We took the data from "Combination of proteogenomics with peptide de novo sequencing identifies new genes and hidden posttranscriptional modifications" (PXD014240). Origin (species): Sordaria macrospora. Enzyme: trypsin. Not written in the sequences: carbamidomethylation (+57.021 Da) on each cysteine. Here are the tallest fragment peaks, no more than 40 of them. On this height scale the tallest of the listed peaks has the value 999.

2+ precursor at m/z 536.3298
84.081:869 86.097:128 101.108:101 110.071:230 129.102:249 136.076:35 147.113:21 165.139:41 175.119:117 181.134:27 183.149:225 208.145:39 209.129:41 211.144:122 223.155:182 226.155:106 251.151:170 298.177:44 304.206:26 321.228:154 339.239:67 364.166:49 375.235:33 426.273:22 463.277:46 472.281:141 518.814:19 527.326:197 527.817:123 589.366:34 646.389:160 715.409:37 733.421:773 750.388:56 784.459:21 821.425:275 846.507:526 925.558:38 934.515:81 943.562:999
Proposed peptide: KPLSGTLSIR 99%
Chemical formula: C47H86N14O14 | Calculated mass: 1070.6448 Da | Precursor error: +0.2 ppm | Cleavages seen: 8 of 9 | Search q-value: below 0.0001 | Source protein: Protein kinase C-like (SMACR_04666, A0A8S8ZTD4) | Position in protein: 244-253 | Species: Sordaria macrospora | Observed mass: 1070.645 Da
Peak annotations: 175.119 (y1), 375.235 (y3), 589.366 (y5), 646.389 (y6), 733.421 (y7), 846.507 (y8), 943.562 (y9), 472.281 (y9^2), 226.155 (b2), 339.239 (b3), 426.273 (b4), 784.459 (b8), 715.409 (y7-H2O), 925.558 (y9-H2O), 463.277 (y9-H2O^2), 208.145 (b2-H2O), 209.129 (b2-NH3), 321.228 (b3-H2O), 101.108 (a1), 527.326 (precursor-H2O^2), 527.817 (precursor-NH3^2), 183.149 (int. PL-CO), 211.144 (int. PL), 298.177 (int. PLS), 84.081 (imm(K-NH3)), 86.097 (imm(L/I))